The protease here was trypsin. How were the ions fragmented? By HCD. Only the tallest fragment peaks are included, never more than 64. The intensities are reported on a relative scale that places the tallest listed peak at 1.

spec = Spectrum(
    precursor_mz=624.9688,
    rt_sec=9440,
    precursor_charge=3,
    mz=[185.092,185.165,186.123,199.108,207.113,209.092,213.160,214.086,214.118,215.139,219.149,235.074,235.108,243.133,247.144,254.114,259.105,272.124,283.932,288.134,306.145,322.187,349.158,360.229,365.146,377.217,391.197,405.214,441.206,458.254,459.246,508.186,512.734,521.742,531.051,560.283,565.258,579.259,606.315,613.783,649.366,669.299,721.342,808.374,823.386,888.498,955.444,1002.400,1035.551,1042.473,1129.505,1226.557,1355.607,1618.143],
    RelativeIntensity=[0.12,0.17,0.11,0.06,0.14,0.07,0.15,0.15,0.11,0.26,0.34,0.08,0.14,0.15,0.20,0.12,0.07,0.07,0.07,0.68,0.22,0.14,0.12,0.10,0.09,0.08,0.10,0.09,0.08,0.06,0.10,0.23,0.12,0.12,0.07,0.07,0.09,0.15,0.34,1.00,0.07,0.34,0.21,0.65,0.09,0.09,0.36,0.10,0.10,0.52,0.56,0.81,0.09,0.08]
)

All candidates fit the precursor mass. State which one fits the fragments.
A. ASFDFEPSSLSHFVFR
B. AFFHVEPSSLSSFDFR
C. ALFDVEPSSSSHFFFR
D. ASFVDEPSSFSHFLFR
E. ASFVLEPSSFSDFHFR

Candidate E.

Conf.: 99%
Labelled peaks: 613.783 -> y10 2+, 1226.557 -> y10, 288.134 -> b3-H2O, 808.374 -> y6, 1129.505 -> y9, 1042.473 -> y8, 955.444 -> y7, 669.299 -> y11-H2O 2+, 606.315 -> y4, 219.149 -> int FV-CO, 215.139 -> int LE-CO, 306.145 -> b3, 721.342 -> y5, 247.144 -> int FV, 185.165 -> int VL-CO, 213.160 -> int VL, 243.133 -> int LE, 207.113 -> int SF-CO, 322.187 -> y2, 235.108 -> int SF, 512.734 -> y8-H2O 2+, 185.092 -> int PS, 521.742 -> y8 2+, 254.114 -> int PSS-H2O, 459.246 -> y3, 360.229 -> int FVL, 405.214 -> b4, 1355.607 -> y11, 565.258 -> y9 2+, 377.217 -> a4, 272.124 -> int PSS